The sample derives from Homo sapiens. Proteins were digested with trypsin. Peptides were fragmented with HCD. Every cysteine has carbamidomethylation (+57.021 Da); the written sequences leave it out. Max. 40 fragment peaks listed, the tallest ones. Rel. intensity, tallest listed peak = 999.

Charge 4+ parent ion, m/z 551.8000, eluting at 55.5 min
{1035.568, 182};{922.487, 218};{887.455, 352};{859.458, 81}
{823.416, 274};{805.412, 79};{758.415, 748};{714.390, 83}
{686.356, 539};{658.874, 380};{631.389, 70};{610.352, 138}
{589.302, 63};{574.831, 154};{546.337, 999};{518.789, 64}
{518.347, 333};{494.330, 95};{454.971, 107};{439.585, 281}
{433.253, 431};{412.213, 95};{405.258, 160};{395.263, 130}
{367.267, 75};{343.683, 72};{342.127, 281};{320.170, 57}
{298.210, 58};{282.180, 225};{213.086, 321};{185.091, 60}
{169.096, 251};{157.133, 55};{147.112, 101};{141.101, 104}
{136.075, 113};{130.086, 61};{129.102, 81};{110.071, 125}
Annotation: 147.112 y1, 589.302 y5, 686.356 y6, 343.683 y6++, 823.416 y7, 412.213 y7++, 922.487 y8, 1035.568 y9, 574.831 y10++, 610.352 y11++, 658.874 y12++, 439.585 y12+++, 320.170 b2, 433.253 b3, 546.337 b4, 758.415 b6, 887.455 b7, 129.102 y1-H2O, 130.086 y1-NH3, 714.390 y13-H2O++, 405.258 a3, 859.458 a7, 141.101 int(PA-CO), 169.096 int(PA), 185.091 int(PD-CO), 213.086 int(PD), 282.180 int(PAI), 298.210 int(AII), 342.127 int(PDE), 395.263 int(PAII), 494.330 int(PAIIV), 631.389 int(PAIIVH), 110.071 H immonium, 136.075 Y immonium
Ranking:
- RYILPDEPAIIVHPNWAAK with an M+1 precursor [probable, 90%]
Molecular formula: C104H159N27O26
Explained intensity: 91%
Bonds covered: 13 of 18
Source protein: Cell division cycle and apoptosis regulator protein 1 (CCAR1, Q8IX12)
Measured neutral mass: 2203.171 Da (M+1 peak)